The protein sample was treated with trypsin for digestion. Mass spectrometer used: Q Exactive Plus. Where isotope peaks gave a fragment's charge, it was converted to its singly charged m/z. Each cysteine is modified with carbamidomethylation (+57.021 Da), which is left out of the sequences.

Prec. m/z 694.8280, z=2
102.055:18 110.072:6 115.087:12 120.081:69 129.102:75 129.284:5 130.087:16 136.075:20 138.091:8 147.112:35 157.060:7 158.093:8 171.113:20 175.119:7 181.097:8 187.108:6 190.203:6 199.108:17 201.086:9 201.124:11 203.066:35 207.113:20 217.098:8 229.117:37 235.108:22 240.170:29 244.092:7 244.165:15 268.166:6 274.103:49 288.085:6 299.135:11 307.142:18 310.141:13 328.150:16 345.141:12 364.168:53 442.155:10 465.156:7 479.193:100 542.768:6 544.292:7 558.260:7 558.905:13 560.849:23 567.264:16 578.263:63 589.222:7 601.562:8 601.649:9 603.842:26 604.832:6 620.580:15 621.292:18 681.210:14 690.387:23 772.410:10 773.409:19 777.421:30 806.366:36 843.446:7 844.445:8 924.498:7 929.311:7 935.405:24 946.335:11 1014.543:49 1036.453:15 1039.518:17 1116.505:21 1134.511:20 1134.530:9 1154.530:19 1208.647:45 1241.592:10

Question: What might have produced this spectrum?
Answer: {"FSDDFSPNGFKK": "high, 99%"}

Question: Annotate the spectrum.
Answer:
Imm-F	120.081
y1-H2O	129.102
y1-NH3	130.087
y1	147.112
a2	207.113
b2-H2O	217.098
b2	235.108
int. SPN	299.135
b4	465.156
y11²⁺	621.292
y6	690.387
y7	777.421
y8	924.498
y9	1039.518
y10	1154.530
y11	1241.592

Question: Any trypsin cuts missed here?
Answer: 1; cleavage was missed after K11.

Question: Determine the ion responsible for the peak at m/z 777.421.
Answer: What appears at m/z 777.421 is y7, namely the last 7 residues (SPNGFKK), charge 1+.